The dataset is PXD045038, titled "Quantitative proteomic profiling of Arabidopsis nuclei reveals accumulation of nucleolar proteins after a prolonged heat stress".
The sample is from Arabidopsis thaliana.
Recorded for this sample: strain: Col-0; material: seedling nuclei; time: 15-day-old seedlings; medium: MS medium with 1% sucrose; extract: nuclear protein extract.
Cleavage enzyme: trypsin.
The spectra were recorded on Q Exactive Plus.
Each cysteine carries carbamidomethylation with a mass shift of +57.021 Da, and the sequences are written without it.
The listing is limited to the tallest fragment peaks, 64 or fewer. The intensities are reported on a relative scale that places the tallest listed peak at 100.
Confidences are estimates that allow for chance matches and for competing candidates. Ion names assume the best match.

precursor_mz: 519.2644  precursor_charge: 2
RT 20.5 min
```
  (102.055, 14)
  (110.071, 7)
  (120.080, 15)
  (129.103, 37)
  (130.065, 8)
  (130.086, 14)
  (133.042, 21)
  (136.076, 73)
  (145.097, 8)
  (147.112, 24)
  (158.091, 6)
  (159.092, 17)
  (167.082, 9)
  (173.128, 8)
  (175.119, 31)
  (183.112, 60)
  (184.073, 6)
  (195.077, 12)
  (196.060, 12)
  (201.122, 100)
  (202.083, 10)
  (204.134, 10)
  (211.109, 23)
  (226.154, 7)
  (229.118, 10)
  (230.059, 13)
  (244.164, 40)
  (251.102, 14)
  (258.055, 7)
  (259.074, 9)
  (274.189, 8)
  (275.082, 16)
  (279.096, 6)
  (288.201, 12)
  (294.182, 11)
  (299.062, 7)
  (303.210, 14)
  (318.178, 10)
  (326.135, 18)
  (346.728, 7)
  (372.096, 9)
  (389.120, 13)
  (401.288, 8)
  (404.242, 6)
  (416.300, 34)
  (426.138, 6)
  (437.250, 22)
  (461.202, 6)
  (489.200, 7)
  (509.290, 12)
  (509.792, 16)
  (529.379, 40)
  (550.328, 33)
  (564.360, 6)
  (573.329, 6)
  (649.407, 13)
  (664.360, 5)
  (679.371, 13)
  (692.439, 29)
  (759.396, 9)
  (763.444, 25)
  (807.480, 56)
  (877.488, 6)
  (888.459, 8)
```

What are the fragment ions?
y1 +R = 175.12 | y2 +V = 274.19 | y3 +Y = 437.25 | y4 +L = 550.33 | y5 +V = 649.41 | y6 +N = 763.44 | y7 +N = 877.49 | b2 +CN = 275.08 | b3 +N = 389.12 | y1-17 = 158.09 | b2-17 = 258.06 | b3-17 = 372.10 | a1 = 133.04 | imm Y = 136.08

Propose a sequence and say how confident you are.
1) CNNVLYVR - secure